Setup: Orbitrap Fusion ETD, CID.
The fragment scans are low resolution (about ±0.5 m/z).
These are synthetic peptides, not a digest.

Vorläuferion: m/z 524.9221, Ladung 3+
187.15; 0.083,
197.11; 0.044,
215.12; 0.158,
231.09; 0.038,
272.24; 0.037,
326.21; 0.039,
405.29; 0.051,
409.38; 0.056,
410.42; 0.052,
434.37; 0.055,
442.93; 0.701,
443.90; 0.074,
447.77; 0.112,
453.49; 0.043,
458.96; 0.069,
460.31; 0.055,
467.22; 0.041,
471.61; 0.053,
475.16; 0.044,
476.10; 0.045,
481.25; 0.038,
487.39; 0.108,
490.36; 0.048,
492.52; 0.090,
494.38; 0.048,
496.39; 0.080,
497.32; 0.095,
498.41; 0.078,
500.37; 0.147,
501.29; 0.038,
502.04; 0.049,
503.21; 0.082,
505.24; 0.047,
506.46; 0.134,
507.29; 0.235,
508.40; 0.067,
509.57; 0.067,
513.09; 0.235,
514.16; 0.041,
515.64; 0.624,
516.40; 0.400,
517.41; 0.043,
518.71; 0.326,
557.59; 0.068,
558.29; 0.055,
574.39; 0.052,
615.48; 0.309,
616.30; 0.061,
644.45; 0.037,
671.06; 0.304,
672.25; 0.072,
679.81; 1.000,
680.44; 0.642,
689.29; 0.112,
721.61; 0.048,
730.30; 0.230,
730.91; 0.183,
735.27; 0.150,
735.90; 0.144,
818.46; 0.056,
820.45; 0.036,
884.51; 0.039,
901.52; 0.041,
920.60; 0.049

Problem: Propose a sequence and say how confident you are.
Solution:
1. LTEDDDPQIHHPR - very high, 99%

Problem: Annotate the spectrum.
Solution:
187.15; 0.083 a2,
197.11; 0.044 b2-H2O,
215.12; 0.158 b2,
231.09; 0.038 n/a,
272.24; 0.037 y2,
326.21; 0.039 b3-H2O,
405.29; 0.051 n/a,
409.38; 0.056 y3,
410.42; 0.052 n/a,
434.37; 0.055 n/a,
442.93; 0.701 y7++,
443.90; 0.074 n/a,
447.77; 0.112 n/a,
453.49; 0.043 n/a,
458.96; 0.069 n/a,
460.31; 0.055 n/a,
467.22; 0.041 n/a,
471.61; 0.053 n/a,
475.16; 0.044 n/a,
476.10; 0.045 n/a,
481.25; 0.038 n/a,
487.39; 0.108 y12+++,
490.36; 0.048 n/a,
492.52; 0.090 n/a,
494.38; 0.048 n/a,
496.39; 0.080 n/a,
497.32; 0.095 n/a,
498.41; 0.078 n/a,
500.37; 0.147 y8++,
501.29; 0.038 n/a,
502.04; 0.049 n/a,
503.21; 0.082 n/a,
505.24; 0.047 n/a,
506.46; 0.134 n/a,
507.29; 0.235 n/a,
508.40; 0.067 n/a,
509.57; 0.067 n/a,
513.09; 0.235 n/a,
514.16; 0.041 n/a,
515.64; 0.624 n/a,
516.40; 0.400 n/a,
517.41; 0.043 n/a,
518.71; 0.326 n/a,
557.59; 0.068 n/a,
558.29; 0.055 n/a,
574.39; 0.052 n/a,
615.48; 0.309 y10++,
616.30; 0.061 n/a,
644.45; 0.037 n/a,
671.06; 0.304 n/a,
672.25; 0.072 n/a,
679.81; 1.000 y11++,
680.44; 0.642 n/a,
689.29; 0.112 b6,
721.61; 0.048 n/a,
730.30; 0.230 y12++,
730.91; 0.183 n/a,
735.27; 0.150 n/a,
735.90; 0.144 n/a,
818.46; 0.056 n/a,
820.45; 0.036 n/a,
884.51; 0.039 y7,
901.52; 0.041 n/a,
920.60; 0.049 n/a

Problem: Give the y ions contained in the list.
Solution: y2, y3, y7, y8, y10, y11 and y12.

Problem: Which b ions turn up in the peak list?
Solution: b2 and b6.

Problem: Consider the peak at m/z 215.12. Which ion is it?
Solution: Peak at m/z 215.12, assigned b2: the first 2 residues (LT), charge 1+.